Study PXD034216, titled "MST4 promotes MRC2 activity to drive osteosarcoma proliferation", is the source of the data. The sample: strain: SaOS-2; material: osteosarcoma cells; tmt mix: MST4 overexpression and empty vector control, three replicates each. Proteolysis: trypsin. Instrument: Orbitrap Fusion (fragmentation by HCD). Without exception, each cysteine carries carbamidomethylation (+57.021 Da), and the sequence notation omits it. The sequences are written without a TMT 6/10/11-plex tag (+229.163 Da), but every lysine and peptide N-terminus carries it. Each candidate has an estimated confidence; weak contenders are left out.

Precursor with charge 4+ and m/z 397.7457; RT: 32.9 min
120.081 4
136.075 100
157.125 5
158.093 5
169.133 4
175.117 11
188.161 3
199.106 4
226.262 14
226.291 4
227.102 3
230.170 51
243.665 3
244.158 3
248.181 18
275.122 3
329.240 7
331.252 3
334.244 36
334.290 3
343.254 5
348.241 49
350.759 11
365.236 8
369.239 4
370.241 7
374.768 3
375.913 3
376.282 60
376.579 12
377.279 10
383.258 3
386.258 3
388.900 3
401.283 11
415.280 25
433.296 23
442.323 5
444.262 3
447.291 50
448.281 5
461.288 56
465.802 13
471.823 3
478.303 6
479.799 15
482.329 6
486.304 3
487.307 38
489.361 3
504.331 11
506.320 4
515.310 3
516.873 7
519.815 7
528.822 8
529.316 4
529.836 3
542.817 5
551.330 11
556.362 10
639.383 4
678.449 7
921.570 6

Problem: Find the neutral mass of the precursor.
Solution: 1586.954 Da, i.e. (m/z − 1.00728) × 4.

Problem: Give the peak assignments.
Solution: 504.331 y2 +QK | 343.254 b1 +I | 348.241 b4++ +RPV | 921.570 b6 +PE | 461.288 b6++ | 542.817 b7++ +Y | 487.307 y2-NH3 | 244.158 y2-NH3++ | 482.329 b2-NH3 | 678.449 b4-NH3 | 199.106 int PE-CO | 227.102 int PE | 136.075 Imm-Y | 230.170 cleaved tag

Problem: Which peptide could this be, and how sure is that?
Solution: {"IRPVPEYQK": 0.95}

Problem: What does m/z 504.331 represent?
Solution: The m/z 504.331 peak is y2, meaning the last 2 residues (QK), charge 1+.

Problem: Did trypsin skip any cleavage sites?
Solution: There are none.

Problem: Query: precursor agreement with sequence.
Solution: Theoretical m/z 397.7460; mass error -0.8 ppm.